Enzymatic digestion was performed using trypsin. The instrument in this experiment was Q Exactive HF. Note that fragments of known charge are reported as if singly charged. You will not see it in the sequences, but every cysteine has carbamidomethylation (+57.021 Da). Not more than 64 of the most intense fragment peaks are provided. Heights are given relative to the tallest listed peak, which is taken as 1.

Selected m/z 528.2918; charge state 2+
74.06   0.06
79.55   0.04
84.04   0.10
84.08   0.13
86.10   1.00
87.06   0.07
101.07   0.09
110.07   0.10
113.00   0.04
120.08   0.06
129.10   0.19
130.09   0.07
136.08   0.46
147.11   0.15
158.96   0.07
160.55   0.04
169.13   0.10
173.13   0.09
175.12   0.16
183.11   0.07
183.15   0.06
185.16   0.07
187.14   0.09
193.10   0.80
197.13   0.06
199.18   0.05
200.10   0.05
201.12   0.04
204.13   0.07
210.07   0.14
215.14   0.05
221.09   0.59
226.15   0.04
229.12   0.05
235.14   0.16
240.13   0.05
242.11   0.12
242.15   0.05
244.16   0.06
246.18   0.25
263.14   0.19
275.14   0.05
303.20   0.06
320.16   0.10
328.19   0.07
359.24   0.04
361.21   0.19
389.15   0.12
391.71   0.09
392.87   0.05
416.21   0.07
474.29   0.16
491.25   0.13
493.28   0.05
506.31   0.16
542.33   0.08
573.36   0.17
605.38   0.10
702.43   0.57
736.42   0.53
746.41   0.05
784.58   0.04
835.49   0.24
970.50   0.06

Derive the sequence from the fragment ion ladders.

From precursor m/z 528.2918 and charge 2+, the neutral mass comes to 1054.569 Da.

The y ions, taken from the C-terminus, build up from water plus a proton (19.018):
y1 147.11: +128.09 = K
y2 246.18: +99.07 = V
y3 361.21: +115.03 = D
y4 474.29: +113.08 = L/I
y5 573.36: +99.07 = V
y6 736.42: +163.06 = Y
y7 835.49: +99.07 = V
Delta (MH+ - last y): 220.09 = a gap that may be G + Y (this step gives no order)

For the b series, read from the N-terminus and start from a proton (1.007):
b2 221.09: +220.08 = a gap that may be G + Y (this step gives no order)
b3 320.16: +99.07 = V

Reading, N- to C-terminus: [gap 220.08]VYVLDVK (unresolved stretches are given as masses). Each L may be isoleucine.

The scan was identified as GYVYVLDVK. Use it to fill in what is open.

- GY: calculated 220.085, observed 220.08
The peptide's calculated mass is 1054.570 Da.

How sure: 99%
Assigned peaks:
* 147.11 = y1
* 246.18 = y2
* 361.21 = y3
* 474.29 = y4
* 573.36 = y5
* 736.42 = y6
* 835.49 = y7
* 221.09 = b2
* 320.16 = b3
* 129.10 = y1-18
* 130.09 = y1-17
* 193.10 = a2
* 201.12 = int LD-28
* 229.12 = int LD
* 235.14 = int YV-28
* 263.14 = int YV
* 328.19 = int VLD
* 491.25 = int YVLD
* 84.08 = K-17 immonium
* 86.10 = L/I immonium
* 136.08 = Y immonium